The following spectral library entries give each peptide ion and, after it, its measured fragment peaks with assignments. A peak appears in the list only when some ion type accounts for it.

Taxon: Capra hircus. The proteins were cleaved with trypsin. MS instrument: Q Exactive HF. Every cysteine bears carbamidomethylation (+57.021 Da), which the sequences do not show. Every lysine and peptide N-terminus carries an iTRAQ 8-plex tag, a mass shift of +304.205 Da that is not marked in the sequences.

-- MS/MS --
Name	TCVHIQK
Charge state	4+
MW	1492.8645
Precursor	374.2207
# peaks
101.071 ... 8 [imm Q]
110.071 ... 100 [imm H]
401.712 ... 7 [b4^2]
415.263 ... 10 [y4^2]
451.314 ... 29 [y1]
562.346 ... 18 [y2-17]
579.372 ... 15 [y2]
637.360 ... 5 [a3]
665.361 ... 12 [b3]
692.459 ... 14 [y3]
829.518 ... 4 [y4]
Est. probability: 0.95

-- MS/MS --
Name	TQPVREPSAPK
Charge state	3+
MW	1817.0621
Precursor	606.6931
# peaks
274.689 ... 37 [y2^2]
406.257 ... 40 [b1]
443.774 ... 26 [b5^2]
451.314 ... 55 [y1]
499.288 ... 15 [b6-18^2]
516.306 ... 29 [b2-18]
534.316 ... 95 [b2]
548.367 ... 100 [y2]
600.338 ... 31 [b8^2]
635.857 ... 19 [b9^2]
642.881 ... 32 [y9^2]
730.436 ... 22 [b4]
803.495 ... 29 [y5]
1242.709 ... 34 [a9]
1270.717 ... 18 [b9]
1367.755 ... 29 [b10]
Est. probability: 0.99

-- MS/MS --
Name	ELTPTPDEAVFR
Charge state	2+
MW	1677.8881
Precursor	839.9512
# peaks
112.087 ... 5 [imm R-17]
158.093 ... 7 [y1-17]
171.114 ... 6 [int(AV)]
175.119 ... 39 [y1]
199.109 ... 8 [int(TP)]
213.088 ... 8 [int(PD)]
300.156 ... 5 [int(TPT)]
305.162 ... 14 [y2-17]
316.113 ... 4 [int(DEA)]
322.189 ... 9 [y2]
342.131 ... 19 [int(PDE)]
406.255 ... 13 [a1]
413.167 ... 21 [int(PDEA)]
434.251 ... 100 [b1]
492.294 ... 25 [y4]
512.236 ... 14 [int(PDEAV)]
519.341 ... 13 [a2]
547.335 ... 37 [b2]
603.324 ... 6 [y5-18]
611.267 ... 6 [int(PTPDEA)]
620.393 ... 5 [a3]
621.337 ... 70 [y5]
630.375 ... 17 [b3-18]
648.385 ... 17 [b3]
719.341 ... 4 [y6-17]
736.359 ... 5 [y6]
816.388 ... 7 [y7-17]
833.415 ... 20 [y7]
846.483 ... 10 [b5]
934.472 ... 6 [y8]
1013.507 ... 7 [y9-18]
1014.498 ... 4 [y9-17]
1031.518 ... 69 [y9]
1132.561 ... 22 [y10]
1187.607 ... 5 [b8]
1245.649 ... 33 [y11]
Est. probability: 0.99